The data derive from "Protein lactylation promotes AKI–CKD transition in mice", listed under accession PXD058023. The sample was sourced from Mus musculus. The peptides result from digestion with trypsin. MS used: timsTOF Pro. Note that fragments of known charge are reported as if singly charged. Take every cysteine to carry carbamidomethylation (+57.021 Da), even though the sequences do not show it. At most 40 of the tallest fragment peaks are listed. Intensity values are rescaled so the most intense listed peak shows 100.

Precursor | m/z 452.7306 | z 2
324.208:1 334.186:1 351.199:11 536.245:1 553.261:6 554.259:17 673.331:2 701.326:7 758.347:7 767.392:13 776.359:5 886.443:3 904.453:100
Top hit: HK(+86.04)SDFGK (90%)
Modified residues: hydroxyisobutyrylation on K2 | Precursor error: +1.8 ppm | Explained intensity: 96% | From protein: Calreticulin (Calr, P14211) | Position in protein: 42-48 | Protein's organism: Mus musculus | Measured neutral mass: 903.447 Da | Order not fixed by the main ion series: S3-D4
Interpreted peaks: 904.453 (prec+), 554.259 (b4+), 767.392 (y6+), 351.199 (y3+), 758.347 (b6+), 701.326 (b5+), 553.261 (y5+), 673.331 (a5+), 324.208 (a2+), 334.186 (b2-H2O+), 536.245 (b4-H2O+)